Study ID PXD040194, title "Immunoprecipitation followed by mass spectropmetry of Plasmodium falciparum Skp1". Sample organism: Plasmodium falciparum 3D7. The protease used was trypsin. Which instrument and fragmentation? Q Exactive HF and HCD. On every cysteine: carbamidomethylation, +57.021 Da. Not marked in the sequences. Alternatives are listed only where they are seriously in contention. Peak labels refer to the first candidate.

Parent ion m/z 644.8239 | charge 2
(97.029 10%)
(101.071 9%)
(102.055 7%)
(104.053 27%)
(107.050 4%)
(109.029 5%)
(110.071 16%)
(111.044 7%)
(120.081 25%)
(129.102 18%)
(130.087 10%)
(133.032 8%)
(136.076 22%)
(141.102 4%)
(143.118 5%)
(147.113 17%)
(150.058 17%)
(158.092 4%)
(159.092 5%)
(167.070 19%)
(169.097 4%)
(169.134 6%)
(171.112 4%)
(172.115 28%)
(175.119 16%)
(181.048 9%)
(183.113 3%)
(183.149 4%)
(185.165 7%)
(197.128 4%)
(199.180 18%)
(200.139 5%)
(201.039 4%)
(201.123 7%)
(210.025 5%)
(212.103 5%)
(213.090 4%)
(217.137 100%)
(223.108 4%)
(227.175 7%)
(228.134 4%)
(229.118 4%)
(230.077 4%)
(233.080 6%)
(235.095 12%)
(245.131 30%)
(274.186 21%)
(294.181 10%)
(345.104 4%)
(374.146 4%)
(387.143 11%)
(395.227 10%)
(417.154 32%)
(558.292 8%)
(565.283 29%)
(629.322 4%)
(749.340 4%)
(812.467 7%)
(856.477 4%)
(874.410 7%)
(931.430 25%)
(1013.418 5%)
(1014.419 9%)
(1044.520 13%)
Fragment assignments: 147.113 -> y1+; 294.181 -> y2+; 395.227 -> y3+; 558.292 -> y4+; 629.322 -> y5+; 874.410 -> y8+; 931.430 -> y9+; 1044.520 -> y10+; 245.131 -> b2+; 129.102 -> y1-H2O+; 130.087 -> y1-NH3+; 217.137 -> a2+; 143.118 -> internal-IG-CO; 171.112 -> internal-IG; 199.180 -> internal-II-CO; 227.175 -> internal-II; 228.134 -> internal-IGG; 104.053 -> M immonium; 120.081 -> F immonium; 136.076 -> Y immonium
Candidate: MIIGGGMAYTFK (firm)
Formula: C59H93N13O15S2; Theoretical neutral mass: 1287.6356 Da; Error: -1.8 ppm; Matched intensity: 49%; Cleavages seen: 8 of 11; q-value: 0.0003; Protein: Phosphoglycerate kinase (PGK, P27362); Position in protein: 233-244; Protein's organism: Plasmodium falciparum; Observed mass: 1287.633 Da; Stretches of unproven order: M1-I2, G5-M7